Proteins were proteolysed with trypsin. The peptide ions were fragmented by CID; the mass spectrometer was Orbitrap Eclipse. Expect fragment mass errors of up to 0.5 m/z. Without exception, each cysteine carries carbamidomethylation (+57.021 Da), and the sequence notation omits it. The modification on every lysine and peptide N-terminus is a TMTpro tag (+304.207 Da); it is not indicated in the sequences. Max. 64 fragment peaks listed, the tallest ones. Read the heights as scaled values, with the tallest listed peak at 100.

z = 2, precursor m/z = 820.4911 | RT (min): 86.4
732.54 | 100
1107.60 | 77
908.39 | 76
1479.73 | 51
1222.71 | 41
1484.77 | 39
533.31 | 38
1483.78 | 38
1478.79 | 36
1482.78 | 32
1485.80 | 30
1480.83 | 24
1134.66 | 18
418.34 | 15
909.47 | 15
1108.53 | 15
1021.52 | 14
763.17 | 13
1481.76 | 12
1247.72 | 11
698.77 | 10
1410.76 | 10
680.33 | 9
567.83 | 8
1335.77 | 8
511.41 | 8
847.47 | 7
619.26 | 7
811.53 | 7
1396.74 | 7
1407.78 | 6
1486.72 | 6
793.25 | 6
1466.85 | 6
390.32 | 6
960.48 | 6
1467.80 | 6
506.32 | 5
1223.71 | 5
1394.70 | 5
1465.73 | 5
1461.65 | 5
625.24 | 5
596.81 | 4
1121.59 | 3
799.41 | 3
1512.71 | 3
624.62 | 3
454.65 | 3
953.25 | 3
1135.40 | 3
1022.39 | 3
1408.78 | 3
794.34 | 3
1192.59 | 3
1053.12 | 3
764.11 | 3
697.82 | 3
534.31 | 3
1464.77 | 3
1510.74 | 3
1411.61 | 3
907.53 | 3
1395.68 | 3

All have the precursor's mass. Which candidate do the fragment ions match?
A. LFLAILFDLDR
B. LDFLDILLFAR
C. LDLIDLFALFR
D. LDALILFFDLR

The answer is B, LDFLDILLFAR. Count of matched b and y ions: 3 for A, 17 for B, 7 for C and 6 for D.

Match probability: 0.99
Matched peaks: {"506.32": "y4", "732.54": "y6", "847.47": "y7", "960.48": "y8", "1107.60": "y9", "1222.71": "y10", "418.34": "b1", "533.31": "b2", "680.33": "b3", "908.39": "b5", "1021.52": "b6", "1134.66": "b7", "1247.72": "b8", "1394.70": "b9", "1465.73": "b10", "390.32": "a1", "811.53": "precursor-H2O++", "534.31": "b2 iso1", "909.47": "b5 iso1", "1022.39": "b6 iso1", "1108.53": "y9 iso1", "1223.71": "y10 iso1", "1395.68": "b9 iso1"}